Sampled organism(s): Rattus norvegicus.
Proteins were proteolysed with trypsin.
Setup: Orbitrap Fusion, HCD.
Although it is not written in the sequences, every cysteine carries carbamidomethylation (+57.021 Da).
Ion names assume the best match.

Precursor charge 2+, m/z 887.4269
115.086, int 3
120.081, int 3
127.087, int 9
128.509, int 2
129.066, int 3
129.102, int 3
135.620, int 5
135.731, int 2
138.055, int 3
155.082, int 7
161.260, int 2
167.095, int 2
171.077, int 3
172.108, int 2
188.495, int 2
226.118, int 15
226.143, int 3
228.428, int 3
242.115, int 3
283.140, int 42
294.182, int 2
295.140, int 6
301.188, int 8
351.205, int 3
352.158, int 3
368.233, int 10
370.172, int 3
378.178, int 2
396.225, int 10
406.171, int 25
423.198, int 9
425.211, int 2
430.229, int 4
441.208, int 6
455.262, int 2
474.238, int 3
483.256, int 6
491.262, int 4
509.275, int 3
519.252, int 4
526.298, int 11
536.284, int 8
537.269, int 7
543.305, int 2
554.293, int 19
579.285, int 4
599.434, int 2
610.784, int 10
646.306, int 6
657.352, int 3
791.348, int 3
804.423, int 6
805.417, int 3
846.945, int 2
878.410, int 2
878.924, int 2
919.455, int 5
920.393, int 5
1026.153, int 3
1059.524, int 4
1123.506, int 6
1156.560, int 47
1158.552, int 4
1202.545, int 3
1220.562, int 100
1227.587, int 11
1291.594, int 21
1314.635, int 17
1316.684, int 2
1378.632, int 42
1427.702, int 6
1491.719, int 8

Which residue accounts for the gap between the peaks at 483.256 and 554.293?
Observed 71.037, residue mass 71.037, matched to alanine (A).

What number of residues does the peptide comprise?
Residue count: 17.

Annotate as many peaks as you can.
* 301.188 = y3 +GPK
* 430.229 = y4 +E
* 543.305 = y5 +L
* 657.352 = y6 +N
* 804.423 = y7 +F
* 919.455 = y8 +D
* 1123.506 = y10 +GM(ox)
* 1220.562 = y11 +P
* 610.784 = y11++
* 1291.594 = y12 +A
* 646.306 = y12++
* 1378.632 = y13 +S
* 1491.719 = y14 +I
* 155.082 = b2 +GP
* 283.140 = b3 +Q
* 396.225 = b4 +I
* 483.256 = b5 +S
* 554.293 = b6 +A
* 129.102 = y1-H2O
* 1156.560 = y11-CH4SO
* 1202.545 = y11-H2O
* 1314.635 = y13-CH4SO
* 536.284 = b6-H2O
* 537.269 = b6-NH3
* 127.087 = a2
* 455.262 = a5
* 526.298 = a6
* 878.410 = parent-H2O++
* 878.924 = parent-NH3++
* 226.118 = int. PQ
* 120.081 = imm. F

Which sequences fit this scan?
GPQISAPGM(ox)DFNLEGPK - 0.99

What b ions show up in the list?
b2, b3, b4, b5 and b6.

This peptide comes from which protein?
AHNAK nucleoprotein (Ahnak, A0ABK0LFP9), residues 5246 to 5262.